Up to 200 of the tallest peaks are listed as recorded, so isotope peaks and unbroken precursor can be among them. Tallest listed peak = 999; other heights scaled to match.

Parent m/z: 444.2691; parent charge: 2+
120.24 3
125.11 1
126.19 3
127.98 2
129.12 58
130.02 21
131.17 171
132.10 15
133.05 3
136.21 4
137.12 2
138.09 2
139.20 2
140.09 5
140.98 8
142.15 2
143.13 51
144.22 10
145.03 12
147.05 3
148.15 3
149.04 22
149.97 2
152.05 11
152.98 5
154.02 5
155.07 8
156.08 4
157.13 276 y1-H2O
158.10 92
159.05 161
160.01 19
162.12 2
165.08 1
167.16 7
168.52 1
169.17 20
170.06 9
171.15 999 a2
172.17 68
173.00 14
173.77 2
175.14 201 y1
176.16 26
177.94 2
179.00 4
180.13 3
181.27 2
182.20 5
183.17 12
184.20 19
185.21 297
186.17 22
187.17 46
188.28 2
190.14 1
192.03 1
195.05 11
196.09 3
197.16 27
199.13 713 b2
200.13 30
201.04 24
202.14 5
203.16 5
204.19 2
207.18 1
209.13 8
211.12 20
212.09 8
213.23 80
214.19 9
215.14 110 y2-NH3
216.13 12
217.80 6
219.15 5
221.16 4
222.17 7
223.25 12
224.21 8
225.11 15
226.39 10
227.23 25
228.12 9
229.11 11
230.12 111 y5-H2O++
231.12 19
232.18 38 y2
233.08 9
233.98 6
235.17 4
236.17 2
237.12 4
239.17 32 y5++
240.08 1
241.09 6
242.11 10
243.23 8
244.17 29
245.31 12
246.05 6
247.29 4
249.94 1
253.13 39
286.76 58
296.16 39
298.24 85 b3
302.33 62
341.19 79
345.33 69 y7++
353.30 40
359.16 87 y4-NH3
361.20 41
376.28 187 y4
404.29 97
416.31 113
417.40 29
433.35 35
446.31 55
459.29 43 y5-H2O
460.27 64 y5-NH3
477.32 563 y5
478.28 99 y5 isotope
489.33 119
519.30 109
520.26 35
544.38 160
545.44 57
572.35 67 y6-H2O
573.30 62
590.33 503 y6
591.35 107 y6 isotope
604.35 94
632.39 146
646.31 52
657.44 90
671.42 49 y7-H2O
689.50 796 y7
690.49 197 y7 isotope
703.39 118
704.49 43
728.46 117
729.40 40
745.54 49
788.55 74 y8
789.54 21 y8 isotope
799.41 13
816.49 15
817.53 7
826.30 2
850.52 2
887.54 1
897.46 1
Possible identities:
- VVVLTGSGR, probability 99%
Calculated monoisotopic mass: 886.5236 Da
Precursor error: +0.0 ppm
Backbone bonds with an ion: 7 of 8
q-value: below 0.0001
Species: Mycolicibacterium smegmatis
Precursor neutral mass: 886.524 Da
Residues whose order the peaks leave open: G6-S7

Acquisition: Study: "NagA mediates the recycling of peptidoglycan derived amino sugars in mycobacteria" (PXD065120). Derived from Mycolicibacterium smegmatis. The sample: material: whole cells; medium: Middlebrook 7H9; time: mid-exponential phase (OD600 0.8); genotype: wild type. Digestion of the proteins employed trypsin. Measurements were performed with Orbitrap Fusion as the instrument. MS2 resolution: low (0.5 m/z tolerance).